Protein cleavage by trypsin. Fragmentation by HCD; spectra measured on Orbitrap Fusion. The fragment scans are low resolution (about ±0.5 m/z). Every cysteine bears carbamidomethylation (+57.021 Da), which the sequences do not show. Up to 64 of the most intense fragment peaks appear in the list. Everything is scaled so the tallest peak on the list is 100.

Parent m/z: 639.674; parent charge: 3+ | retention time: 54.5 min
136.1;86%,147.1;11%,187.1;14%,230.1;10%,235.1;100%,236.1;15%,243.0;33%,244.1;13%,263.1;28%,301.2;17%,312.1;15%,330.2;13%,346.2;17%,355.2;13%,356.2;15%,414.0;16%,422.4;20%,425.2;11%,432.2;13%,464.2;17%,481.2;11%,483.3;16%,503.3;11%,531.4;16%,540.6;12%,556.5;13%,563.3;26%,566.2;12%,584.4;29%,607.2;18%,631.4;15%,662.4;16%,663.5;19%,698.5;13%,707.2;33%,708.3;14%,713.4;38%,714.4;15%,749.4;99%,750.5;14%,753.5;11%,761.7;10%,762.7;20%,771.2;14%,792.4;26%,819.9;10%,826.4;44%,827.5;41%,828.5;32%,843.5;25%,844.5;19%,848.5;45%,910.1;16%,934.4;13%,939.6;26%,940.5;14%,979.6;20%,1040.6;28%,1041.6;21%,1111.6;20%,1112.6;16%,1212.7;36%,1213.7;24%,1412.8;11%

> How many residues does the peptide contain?
18 residues in total.

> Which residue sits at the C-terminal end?
K, that is, lysine.

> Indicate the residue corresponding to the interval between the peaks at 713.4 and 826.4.
The spacing comes out at 113.0. That corresponds to leucine or isoleucine (L/I), residue mass 113.1.

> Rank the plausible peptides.
VYNQSLTATLIETHGAAK - very high

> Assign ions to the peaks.
147.1 y1; 346.2 y4; 483.3 y5; 584.4 y6; 713.4 y7; 826.4 y8; 414.0 y8^2+; 939.6 y9; 1040.6 y10; 1111.6 y11; 556.5 y11^2+; 1212.7 y12; 663.5 y13^2+; 1412.8 y14; 707.2 y14^2+; 771.2 y15^2+; 263.1 b2; 235.1 a2; 136.1 immonium Y; 714.4 y7 iso1; 940.5 y9 iso1; 1041.6 y10 iso1; 1112.6 y11 iso1; 1213.7 y12 iso1